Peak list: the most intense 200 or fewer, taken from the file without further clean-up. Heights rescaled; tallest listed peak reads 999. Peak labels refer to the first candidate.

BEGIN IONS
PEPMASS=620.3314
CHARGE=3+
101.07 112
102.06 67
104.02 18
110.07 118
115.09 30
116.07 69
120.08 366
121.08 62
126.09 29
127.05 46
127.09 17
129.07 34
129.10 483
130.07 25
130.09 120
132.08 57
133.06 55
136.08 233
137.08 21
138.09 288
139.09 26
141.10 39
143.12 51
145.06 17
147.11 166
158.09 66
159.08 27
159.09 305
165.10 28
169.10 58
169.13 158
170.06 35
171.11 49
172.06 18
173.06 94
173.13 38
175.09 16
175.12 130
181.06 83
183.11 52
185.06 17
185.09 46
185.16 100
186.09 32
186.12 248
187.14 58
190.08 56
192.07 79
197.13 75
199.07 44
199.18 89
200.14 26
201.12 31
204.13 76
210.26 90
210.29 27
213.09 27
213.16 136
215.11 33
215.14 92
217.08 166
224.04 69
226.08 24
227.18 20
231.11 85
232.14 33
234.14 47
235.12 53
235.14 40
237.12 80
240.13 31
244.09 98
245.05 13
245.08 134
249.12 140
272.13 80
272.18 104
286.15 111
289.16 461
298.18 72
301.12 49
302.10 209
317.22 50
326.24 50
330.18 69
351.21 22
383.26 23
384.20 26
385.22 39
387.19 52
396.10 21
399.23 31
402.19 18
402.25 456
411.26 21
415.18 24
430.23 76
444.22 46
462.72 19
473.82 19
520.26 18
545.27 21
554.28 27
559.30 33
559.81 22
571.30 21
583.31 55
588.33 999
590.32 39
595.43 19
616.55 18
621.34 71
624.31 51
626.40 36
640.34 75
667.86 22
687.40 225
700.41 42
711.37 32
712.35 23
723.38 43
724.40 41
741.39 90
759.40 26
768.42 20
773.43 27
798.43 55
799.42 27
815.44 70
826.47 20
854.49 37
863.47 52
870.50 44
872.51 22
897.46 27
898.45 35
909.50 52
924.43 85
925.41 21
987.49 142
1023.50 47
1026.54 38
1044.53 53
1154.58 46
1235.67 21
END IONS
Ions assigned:
175.12  y(1)
232.14  y(2)
289.16  y(3)
402.25  y(4)
588.33  y(5)
687.40  y(6)
815.44  y(7)
987.49  y(9)
759.40  b(7)
1044.53  b(10)
158.09  y(1)-17
215.11  y(2)-17
272.13  y(3)-17
385.22  y(4)-17
571.30  y(5)-17
798.43  y(7)-17
444.22  b(4)-18
640.34  b(6)-18
741.39  b(7)-18
1026.54  b(10)-18
1154.58  b(11)-18
102.06  a(1)
249.12  a(2)
298.18  internal PVT
301.12  internal GDQ
387.19  internal TIGD
583.31  internal PVTIGD
101.07  immonium Q
120.08  immonium F
159.09  immonium W
121.08  immonium F isotope
Leading candidate: EFGKPVTIGDQVWIGGR
P(correct): 0.99
Modifications: none; Precursor error: -0.7 ppm; Matched intensity: 40%; Backbone bonds with an ion: 9 of 16; Protein: Probable maltose O-acetyltransferase (maa, P37515); Residues: 126-142; Precursor neutral mass: 1857.972 Da

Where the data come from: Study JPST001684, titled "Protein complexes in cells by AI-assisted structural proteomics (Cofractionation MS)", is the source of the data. Sample source (organism): Bacillus subtilis subsp. subtilis str. 168. Recorded for this sample: strain: 168. For digestion, trypsin was used. Run on Q Exactive.